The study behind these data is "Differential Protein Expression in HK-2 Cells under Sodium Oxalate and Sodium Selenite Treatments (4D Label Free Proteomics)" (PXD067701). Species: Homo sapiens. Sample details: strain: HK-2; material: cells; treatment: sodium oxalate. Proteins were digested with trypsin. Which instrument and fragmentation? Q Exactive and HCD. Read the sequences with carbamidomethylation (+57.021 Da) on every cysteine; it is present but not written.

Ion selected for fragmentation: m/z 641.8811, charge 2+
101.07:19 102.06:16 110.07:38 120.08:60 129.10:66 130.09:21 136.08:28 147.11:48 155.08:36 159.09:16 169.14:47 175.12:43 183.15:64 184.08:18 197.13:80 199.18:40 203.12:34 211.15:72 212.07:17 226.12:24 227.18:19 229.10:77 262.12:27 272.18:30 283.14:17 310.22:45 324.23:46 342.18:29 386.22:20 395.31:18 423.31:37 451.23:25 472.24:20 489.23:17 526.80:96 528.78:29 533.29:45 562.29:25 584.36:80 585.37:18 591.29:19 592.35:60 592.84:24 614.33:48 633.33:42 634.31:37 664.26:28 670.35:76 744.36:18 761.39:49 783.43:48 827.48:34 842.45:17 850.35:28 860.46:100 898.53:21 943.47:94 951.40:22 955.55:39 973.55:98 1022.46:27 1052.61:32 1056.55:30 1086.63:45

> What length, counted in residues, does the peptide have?
Peptide length = 12 residues.

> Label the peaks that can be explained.
147.11 y(1) | 562.29 y(5) | 633.33 y(6) | 761.39 y(7) | 860.46 y(8) | 973.55 y(9) | 1086.63 y(10) | 592.35 y(11)^2 | 197.13 b(2) | 310.22 b(3) | 129.10 y(1)-18 | 130.09 y(1)-17 | 744.36 y(7)-17 | 842.45 y(8)-18 | 169.14 a(2) | 324.23 internal-PII | 101.07 Imm-Q | 102.06 Imm-E

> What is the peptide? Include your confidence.
VPIIVQASQAEK
Confidence: very high, 99%

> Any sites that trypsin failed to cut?
No missed sites.

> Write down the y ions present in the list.
y1, y5, y6, y7, y8, y9, y10 and y11.